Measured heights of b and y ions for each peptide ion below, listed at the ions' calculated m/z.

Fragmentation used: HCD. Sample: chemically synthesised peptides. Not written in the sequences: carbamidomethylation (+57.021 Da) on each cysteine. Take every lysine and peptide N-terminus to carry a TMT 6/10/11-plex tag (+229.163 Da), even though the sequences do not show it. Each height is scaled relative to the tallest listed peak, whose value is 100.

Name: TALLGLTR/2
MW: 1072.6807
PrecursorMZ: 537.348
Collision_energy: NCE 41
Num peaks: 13
175.119 74 y1
276.167 9 y2
331.218 27 b1
389.251 3 y3
402.255 45 b2
446.272 14 y4
515.339 94 b3
559.356 13 y5
628.423 32 b4
672.440 11 y6
685.445 100 b5
743.477 26 y7
798.529 16 b6

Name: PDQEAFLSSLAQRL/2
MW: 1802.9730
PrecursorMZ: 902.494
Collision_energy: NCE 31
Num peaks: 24
288.203 4 y2
416.262 3 y3
442.250 100 b2
487.299 6 y4
570.308 11 b3
600.383 4 y5
687.415 6 y6
699.351 23 b4
770.388 16 b5
774.447 12 y7
836.946 33 b13^2
887.531 17 y8
917.457 24 b6
1030.541 20 b7
1034.599 10 y9
1105.636 17 y10
1117.573 9 b8
1204.605 5 b9
1234.679 8 y11
1317.689 7 b10
1362.738 45 y12
1388.726 7 b11
1477.765 5 y13
1516.785 2 b12

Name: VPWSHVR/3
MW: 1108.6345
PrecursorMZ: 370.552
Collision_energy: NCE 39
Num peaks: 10
175.119 22 y1
206.127 9 y3^2
249.643 2 y4^2
274.187 18 y2
329.239 100 b1
411.246 12 y3
426.291 4 b2
498.278 23 y4
612.371 2 b3
684.358 3 y5

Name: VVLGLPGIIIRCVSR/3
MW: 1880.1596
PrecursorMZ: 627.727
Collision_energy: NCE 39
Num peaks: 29
175.119 64 y1
262.151 7 y2
329.239 73 b1
339.179 2 y5^2
361.219 6 y3
395.721 4 y6^2
428.307 43 b2
452.263 5 y7^2
508.805 2 y8^2
521.250 17 y4
541.391 22 b3
585.842 39 y10^2
598.413 100 b4
642.384 5 y11^2
670.895 27 y12^2
677.351 2 y5
680.966 6 b11^2
711.497 65 b5
727.437 36 y13^2
760.981 3 b12^2
776.971 57 y14^2
790.435 2 y6
810.515 4 b13^2
854.031 17 b14^2
865.571 17 b7
903.519 2 y7
978.655 6 b8
1091.739 1 b9
1170.678 6 y10